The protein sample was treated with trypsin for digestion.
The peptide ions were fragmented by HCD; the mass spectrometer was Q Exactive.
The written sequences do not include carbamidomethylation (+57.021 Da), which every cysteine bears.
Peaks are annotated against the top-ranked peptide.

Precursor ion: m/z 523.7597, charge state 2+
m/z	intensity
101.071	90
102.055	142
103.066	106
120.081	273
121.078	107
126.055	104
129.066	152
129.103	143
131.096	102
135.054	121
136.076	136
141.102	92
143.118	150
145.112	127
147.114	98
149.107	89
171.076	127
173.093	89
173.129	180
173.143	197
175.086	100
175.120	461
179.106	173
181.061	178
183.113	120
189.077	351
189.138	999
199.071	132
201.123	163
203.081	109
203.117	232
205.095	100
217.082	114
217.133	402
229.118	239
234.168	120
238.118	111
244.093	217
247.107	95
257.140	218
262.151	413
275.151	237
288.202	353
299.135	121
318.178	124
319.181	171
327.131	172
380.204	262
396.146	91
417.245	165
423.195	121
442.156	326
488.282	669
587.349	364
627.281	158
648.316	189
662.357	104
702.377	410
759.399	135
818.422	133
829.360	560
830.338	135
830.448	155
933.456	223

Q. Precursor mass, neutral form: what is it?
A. That works out to 1045.505 Da: (m/z − 1.00728) × 2.

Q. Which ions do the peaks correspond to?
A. [(175.120, "y1"), (288.202, "y2"), (417.245, "y3"), (488.282, "y4"), (587.349, "y5"), (702.377, "y6"), (217.082, "b2"), (199.071, "b2-H2O"), (327.131, "b4-H2O"), (442.156, "b5-H2O"), (102.055, "a1"), (244.093, "GAD internal")]

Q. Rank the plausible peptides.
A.
1) ESGADVAELR (near certain)

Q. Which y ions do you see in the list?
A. y1, y2, y3, y4, y5 and y6.

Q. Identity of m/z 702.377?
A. The m/z 702.377 peak is y6, meaning the last 6 residues (DVAELR), charge 1+.